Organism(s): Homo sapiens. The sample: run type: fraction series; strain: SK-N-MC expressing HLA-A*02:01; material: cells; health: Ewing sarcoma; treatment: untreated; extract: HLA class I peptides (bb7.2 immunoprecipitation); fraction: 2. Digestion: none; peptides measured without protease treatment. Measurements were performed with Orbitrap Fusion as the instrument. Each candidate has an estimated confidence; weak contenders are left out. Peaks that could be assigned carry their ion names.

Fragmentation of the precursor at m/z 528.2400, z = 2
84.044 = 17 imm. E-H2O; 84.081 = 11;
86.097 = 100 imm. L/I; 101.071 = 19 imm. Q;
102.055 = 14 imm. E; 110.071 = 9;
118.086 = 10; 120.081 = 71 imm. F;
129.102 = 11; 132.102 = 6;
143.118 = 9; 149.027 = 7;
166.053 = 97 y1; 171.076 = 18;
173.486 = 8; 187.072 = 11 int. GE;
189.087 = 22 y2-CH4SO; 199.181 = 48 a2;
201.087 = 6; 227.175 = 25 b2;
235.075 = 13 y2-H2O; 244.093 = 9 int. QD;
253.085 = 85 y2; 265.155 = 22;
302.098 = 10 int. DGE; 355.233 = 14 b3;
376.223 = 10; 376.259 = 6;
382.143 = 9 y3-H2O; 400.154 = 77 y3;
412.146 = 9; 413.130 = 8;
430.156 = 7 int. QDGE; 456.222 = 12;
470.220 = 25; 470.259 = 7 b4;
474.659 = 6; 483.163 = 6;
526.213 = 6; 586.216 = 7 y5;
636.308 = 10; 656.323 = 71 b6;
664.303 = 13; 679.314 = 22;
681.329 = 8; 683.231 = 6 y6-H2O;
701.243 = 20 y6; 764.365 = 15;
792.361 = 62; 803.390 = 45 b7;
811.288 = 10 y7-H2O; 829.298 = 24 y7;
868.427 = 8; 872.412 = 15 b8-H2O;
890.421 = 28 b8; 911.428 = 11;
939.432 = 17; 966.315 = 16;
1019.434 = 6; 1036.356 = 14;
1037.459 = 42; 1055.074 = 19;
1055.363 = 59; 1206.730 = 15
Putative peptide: LLQDGEFSM[Oxidation]
Confidence in the match: 0.99
Modified residues: oxidation on M9
Monoisotopic mass: 1054.4641 Da
Precursor mass error: +1.3 ppm
Explained intensity: 62%
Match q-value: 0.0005
Source protein: Profilin-1 (PFN1, P07737)
Location: 78-86
Protein's organism: Homo sapiens